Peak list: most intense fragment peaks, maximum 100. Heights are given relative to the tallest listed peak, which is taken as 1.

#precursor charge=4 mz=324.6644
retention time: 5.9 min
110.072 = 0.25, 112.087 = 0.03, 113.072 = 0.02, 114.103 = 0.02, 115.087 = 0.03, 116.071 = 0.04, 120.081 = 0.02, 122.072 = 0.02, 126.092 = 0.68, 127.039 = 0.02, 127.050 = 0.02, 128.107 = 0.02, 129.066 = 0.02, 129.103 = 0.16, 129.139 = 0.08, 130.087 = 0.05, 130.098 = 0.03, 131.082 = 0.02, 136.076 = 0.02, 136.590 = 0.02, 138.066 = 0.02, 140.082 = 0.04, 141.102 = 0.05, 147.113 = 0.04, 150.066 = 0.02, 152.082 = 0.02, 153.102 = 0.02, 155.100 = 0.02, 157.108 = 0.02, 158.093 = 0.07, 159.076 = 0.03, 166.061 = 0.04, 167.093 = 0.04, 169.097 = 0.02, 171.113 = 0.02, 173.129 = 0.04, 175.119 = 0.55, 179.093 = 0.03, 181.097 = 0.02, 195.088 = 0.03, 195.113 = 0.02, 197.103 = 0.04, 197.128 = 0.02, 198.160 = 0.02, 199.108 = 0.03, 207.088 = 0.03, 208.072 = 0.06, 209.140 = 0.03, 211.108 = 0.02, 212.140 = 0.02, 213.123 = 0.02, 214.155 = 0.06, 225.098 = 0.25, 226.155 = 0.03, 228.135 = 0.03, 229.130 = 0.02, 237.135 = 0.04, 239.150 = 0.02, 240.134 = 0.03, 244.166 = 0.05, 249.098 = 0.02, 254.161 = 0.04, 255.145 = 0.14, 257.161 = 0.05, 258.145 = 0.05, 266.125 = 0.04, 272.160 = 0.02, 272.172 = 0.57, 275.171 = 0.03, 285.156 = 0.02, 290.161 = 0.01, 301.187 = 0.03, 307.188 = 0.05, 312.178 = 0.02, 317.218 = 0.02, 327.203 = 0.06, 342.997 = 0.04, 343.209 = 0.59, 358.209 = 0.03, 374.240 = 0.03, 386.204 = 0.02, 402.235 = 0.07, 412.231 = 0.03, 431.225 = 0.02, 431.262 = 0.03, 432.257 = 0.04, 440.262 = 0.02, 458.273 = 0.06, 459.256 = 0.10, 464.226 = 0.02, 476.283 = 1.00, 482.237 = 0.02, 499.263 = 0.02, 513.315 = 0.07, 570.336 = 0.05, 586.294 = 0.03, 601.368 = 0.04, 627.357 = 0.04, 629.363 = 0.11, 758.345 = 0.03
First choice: LSHVTGDSSHQK
Certainty: fairly high
Modifications: none; Elemental formula: C53H86N18O20; Bonds covered: 6 of 11; Organism: Mus musculus; Stretches of unproven order: L1-T5, G6-D7
Fragment assignments: 110.072 -> immonium H, 129.103 -> y1-H2O, 130.087 -> y1-NH3, 147.113 -> y1, 167.093 -> y4^3, 173.129 -> a2, 257.161 -> y2-H2O, 258.145 -> y2-NH3, 275.171 -> y2, 412.231 -> y3, 482.237 -> y4-NH3, 499.263 -> y4, 586.294 -> y5, 758.345 -> y7

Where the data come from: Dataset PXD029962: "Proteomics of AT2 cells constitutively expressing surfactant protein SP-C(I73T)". organism=Mus musculus. Sample details: strain: C57BL/6J; material: isolated lung alveolar type 2 cells; genotype: wild type (WT/CreERT). Digestion: trypsin. Recorded with HCD fragmentation (instrument: Q Exactive HF).